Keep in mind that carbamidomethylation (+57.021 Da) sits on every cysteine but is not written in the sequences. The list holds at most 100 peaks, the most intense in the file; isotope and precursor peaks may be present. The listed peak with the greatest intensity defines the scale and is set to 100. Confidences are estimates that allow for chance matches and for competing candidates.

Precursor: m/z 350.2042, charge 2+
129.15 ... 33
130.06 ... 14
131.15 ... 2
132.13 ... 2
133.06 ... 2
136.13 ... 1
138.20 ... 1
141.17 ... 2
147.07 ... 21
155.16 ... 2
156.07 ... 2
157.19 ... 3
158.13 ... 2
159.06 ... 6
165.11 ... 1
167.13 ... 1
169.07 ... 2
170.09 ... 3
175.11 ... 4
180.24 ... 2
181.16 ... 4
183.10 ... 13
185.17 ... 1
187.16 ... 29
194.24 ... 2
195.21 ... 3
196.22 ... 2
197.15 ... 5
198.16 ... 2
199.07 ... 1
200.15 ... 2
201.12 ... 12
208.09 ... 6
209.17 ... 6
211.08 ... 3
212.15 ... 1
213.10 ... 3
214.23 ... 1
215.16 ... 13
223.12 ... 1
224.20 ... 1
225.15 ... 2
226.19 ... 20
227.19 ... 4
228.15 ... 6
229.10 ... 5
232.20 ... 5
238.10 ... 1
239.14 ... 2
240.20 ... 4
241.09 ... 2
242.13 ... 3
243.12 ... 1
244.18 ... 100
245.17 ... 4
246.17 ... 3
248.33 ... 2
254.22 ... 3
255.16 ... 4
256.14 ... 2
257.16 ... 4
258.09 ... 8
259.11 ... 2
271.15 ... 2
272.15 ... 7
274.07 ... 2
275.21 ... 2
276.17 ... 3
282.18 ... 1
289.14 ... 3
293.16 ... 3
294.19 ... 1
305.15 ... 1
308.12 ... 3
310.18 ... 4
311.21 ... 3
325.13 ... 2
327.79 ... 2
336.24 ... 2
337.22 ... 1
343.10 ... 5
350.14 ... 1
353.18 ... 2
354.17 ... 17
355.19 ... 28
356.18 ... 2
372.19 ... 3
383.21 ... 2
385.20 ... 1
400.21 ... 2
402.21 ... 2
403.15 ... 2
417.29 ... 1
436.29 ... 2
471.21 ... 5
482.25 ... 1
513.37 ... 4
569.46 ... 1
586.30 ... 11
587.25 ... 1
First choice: EGGLVPK (45%) / SAPSIPK (10%)
Another sequence also explains some of the peaks.
Observed mass: 698.394 Da
Peaks accounted for for the leading candidate: 129.15 = y1-H2O+, 147.07 = y1+, 159.06 = a2+, 187.16 = b2+, 226.19 = b3-H2O+ or y2-H2O+, 244.18 = y2+ or b3+, 513.37 = y5+

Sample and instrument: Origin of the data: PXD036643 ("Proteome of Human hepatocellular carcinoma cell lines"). The sample material stems from Homo sapiens. Sample conditions: run type: fraction series; strain: HCCLM3; material: cultured cells; health: hepatocellular carcinoma; medium: DMEM with 10% fetal bovine serum; extract: whole-cell lysate tryptic peptides, high-pH reversed-phase fractionated; fraction: 1. Protease for the digest: trypsin. Acquisition details: instrument Q Exactive HF, fragmentation HCD. Fragment tolerance: 0.5 m/z.